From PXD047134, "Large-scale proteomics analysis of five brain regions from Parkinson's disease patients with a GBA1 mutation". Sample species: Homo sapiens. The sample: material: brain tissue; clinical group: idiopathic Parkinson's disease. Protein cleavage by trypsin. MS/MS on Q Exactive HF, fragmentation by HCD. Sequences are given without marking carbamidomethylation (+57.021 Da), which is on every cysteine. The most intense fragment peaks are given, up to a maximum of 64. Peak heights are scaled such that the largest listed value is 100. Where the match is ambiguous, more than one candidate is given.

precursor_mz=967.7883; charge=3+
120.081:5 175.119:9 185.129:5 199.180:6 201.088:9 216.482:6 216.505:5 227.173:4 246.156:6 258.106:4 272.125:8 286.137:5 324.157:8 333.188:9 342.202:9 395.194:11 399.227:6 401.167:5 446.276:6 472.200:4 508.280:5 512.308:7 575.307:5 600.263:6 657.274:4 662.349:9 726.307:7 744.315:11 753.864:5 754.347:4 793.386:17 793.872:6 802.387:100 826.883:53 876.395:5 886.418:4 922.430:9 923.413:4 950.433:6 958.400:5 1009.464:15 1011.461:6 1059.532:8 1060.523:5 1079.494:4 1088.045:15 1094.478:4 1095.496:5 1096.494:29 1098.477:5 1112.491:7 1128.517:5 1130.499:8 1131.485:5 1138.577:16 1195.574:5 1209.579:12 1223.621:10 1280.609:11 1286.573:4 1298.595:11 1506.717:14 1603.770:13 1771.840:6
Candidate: AEAEAGAGSPTSTPAPPEALSSEMSELSAR (confidence 0.99)
Modified residues: none
Precursor mass error: +2.9 ppm
Organism: Homo sapiens
Observed mass: 2900.343 Da
Peak labels:
- 175.119: y1
- 246.156: y2
- 333.188: y3
- 446.276: y4
- 575.307: y5
- 662.349: y6
- 793.386: y7
- 922.430: y8
- 1009.464: y9
- 1096.494: y10
- 1209.579: y11
- 1280.609: y12
- 1506.717: y14
- 753.864: y14++
- 1603.770: y15
- 802.387: y15++
- 1771.840: y17
- 886.418: y17++
- 201.088: b2
- 272.125: b3
- 401.167: b4
- 472.200: b5
- 600.263: b7
- 657.274: b8
- 744.315: b9
- 1130.499: b13
- 1298.595: b15
- 793.872: y15-NH3++
- 726.307: b9-H2O
- 1112.491: b13-H2O
- 185.129: int(AL)
- 324.157: int(PPE)
- 395.194: int(APPE)
- 508.280: int(PPEAL)